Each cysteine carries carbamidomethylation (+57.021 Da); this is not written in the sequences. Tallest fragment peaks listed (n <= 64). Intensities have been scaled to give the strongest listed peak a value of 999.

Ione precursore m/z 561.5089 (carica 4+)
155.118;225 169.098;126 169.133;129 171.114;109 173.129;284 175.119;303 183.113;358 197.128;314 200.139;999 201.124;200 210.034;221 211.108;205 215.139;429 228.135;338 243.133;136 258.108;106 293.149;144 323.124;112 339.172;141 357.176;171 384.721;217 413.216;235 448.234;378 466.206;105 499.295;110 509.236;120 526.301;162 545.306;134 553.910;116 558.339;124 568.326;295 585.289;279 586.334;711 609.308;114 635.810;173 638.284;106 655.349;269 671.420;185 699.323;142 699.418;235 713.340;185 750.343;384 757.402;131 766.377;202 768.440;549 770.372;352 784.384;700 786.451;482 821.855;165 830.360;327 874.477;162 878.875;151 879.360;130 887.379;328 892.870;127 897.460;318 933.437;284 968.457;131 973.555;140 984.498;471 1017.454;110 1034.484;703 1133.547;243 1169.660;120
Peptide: NLELNCGGDHVTYANHCIR
Match probability: 99%
PTMs: only the fixed ones
Precursor error: +2.5 ppm
Explained intensity: 48%
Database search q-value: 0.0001
Organism: Toxoplasma gondii
Precursor neutral mass: 2242.006 Da
Order not fixed by the main ion series: N1-L2, G7-D9, A14-N15, C17-I18
Ion assignments: 175.12: y(1) +R; 448.23: y(3) +CI; 585.29: y(4) +H; 293.15: y(4)(2+); 770.37: y(6) +AN; 933.44: y(7) +Y; 1034.48: y(8) +T; 1133.55: y(9) +V; 635.81: y(10)(2+) +H; 750.34: y(13)(2+) +GGD; 830.36: y(14)(2+) +C; 553.91: y(14)(3+); 887.38: y(15)(2+) +N; 228.14: b(2) +NL; 357.18: b(3) +E; 1017.45: y(8)-NH3; 509.24: y(8)-NH3(2+); 821.86: y(14)-NH3(2+); 878.88: y(15)-NH3(2+); 211.11: b(2)-NH3; 200.14: a(2); 173.13: int VT-CO; 183.11: int VT-H2O; 201.12: int VT; 215.14: int LE-CO; 243.13: int LE

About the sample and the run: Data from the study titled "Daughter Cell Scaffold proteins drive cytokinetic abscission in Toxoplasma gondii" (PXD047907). Derived from Toxoplasma gondii GT1. Recorded for this sample: material: tachyzoites. Proteolytic enzyme: trypsin. Spectra from Q Exactive.